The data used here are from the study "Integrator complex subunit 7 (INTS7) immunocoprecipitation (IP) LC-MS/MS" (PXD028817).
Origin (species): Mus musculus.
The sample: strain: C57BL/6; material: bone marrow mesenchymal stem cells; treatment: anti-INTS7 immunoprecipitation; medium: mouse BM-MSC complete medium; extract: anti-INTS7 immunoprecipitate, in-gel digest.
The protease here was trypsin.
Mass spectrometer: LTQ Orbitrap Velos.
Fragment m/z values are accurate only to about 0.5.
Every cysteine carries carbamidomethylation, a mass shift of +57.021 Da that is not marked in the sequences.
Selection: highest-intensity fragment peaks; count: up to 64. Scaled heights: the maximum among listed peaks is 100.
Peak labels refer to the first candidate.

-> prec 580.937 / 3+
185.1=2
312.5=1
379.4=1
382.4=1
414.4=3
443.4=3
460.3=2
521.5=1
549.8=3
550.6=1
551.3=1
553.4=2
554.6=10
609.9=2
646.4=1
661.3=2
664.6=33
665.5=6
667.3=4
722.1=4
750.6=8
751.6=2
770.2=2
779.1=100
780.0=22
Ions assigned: 664.6 (y5) | 779.1 (y6 +D) | 443.4 (b4) | 553.4 (b5-H2O) | 554.6 (b5-NH3) | 665.5 (y5 isotope) | 780.0 (y6 isotope)
Sequences that fit:
1. ELAEKMEMDLTM[Oxidation]QR	0.90
Formula: C70H121N19O26S3; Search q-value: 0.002